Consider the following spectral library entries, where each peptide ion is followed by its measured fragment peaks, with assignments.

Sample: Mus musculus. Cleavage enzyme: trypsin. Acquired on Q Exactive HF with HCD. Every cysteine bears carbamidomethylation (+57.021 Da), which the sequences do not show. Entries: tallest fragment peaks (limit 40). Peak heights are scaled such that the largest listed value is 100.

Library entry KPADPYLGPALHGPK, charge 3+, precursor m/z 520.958
[672.336,100.0] [b6]|[776.443,96.8] [y8]|[173.129,67.4]|[299.062,62.5]
[719.421,58.2] [y7]|[301.059,57.2]|[360.214,48.4] [y7 2+]|[843.388,47.5]
[376.136,45.5]|[622.368,35.2] [y6]|[509.273,34.6] [b5]|[388.725,28.4] [y8 2+]
[417.035,27.9]|[438.247,26.4] [y4]|[412.220,24.9] [b4]|[301.188,24.7] [y3]
[551.331,21.1] [y5]|[197.129,19.8]|[889.526,19.6] [y9]|[284.125,17.9] [int PAD]
[476.262,17.7] [int PALHG]|[149.045,16.4]|[346.974,16.4]|[167.056,16.0]
[305.066,15.1]|[223.064,14.9]|[842.444,13.9] [b8]|[283.048,13.7]
[281.051,13.1]|[394.209,12.9] [b4-H2O]|[785.420,12.0] [b7]|[361.025,11.6]
[322.675,11.5]|[178.053,10.8]|[201.124,10.4]|[544.241,9.7] [int PADPY]
[261.124,9.1] [int PY]|[233.129,8.8] [int PY-CO]|[219.113,8.6]|[533.284,8.5]
Probability correct: 0.99